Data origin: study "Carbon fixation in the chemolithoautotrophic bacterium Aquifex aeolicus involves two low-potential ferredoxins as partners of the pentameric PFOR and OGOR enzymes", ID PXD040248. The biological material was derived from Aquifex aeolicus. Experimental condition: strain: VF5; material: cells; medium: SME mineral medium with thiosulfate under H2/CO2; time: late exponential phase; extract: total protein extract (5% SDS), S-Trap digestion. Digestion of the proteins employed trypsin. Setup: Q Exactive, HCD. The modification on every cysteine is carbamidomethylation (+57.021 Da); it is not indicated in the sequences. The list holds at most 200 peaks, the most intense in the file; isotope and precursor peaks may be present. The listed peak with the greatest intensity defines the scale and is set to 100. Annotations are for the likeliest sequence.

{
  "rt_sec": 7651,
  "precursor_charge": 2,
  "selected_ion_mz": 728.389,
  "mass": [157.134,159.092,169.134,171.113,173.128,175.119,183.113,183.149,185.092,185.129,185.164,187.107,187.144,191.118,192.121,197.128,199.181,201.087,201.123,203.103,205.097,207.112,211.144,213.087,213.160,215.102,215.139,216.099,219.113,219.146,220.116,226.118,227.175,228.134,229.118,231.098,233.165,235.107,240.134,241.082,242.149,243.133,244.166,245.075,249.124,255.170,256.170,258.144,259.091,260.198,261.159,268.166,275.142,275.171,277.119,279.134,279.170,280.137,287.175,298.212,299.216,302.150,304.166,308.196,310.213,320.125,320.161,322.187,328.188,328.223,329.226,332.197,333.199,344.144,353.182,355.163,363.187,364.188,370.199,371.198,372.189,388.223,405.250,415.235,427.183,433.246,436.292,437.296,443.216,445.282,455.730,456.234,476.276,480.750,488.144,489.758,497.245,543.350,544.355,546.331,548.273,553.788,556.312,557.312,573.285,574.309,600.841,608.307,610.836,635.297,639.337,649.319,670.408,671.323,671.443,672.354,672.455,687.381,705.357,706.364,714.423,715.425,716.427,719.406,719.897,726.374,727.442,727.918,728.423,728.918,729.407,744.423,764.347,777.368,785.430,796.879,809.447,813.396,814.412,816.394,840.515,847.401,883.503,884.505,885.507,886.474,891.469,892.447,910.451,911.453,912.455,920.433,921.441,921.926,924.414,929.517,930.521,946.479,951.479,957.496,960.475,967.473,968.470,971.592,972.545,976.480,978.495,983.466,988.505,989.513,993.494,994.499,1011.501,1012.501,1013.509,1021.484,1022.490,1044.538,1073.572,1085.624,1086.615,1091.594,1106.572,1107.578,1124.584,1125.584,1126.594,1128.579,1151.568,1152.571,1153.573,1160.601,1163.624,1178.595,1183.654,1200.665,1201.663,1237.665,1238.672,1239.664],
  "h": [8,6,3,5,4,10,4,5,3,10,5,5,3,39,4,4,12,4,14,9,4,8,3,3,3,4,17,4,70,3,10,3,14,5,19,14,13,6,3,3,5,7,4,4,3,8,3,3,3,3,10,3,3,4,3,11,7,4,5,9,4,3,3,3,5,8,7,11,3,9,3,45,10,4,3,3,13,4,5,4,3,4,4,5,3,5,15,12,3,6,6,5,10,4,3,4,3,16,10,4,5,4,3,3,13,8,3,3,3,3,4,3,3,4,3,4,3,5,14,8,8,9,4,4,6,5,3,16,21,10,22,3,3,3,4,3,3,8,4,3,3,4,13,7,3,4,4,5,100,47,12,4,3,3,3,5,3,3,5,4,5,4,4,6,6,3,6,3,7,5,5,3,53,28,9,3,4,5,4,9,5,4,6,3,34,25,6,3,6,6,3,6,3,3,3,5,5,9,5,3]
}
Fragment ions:
363.187	y3 +SEK
476.276	y4 +L
639.337	y5 +Y
726.374	y6 +S
813.396	y7 +S
910.451	y8 +P
455.730	y8(2+)
1011.501	y9 +T
1124.584	y10 +L
1237.665	y11 +I
219.113	b2 +AF
332.197	b3 +I
445.282	b4 +L
546.331	b5 +T
258.144	y2-H2O
892.447	y8-H2O
993.494	y9-H2O
497.245	y9-H2O(2+)
1106.572	y10-H2O
553.788	y10-H2O(2+)
191.118	a2
173.128	int. LS-CO
183.113	int. LS-H2O
185.092	int. PS
187.144	int. LT-CO
197.128	int. LT-H2O
199.181	int. IL-CO
201.123	int. LS
215.139	int. LT
227.175	int. IL
233.165	int. FI-CO
261.159	int. FI
310.213	int. ILT-H2O
328.223	int. ILT
364.188	int. SYL
548.273	int. PSSYL
192.121	a2 iso1
220.116	b2 iso1
329.226	int. ILT iso1
333.199	b3 iso1
456.234	y8(2+) iso1
911.453	y8 iso1
912.455	y8 iso2
994.499	y9-H2O iso1
1012.501	y9 iso1
1013.509	y9 iso2
1107.578	y10-H2O iso1
1125.584	y10 iso1
1126.594	y10 iso2
1238.672	y11 iso1
First choice: AFILTPSSYLSEK, secure
Modifications: none
Molecular formula: C68H106N14O21
Explained intensity: 47%
Cleavages seen: 9 of 12
Precursor neutral mass: 1454.763 Da
Order not shown by the fragments: A1-F2, S11-K13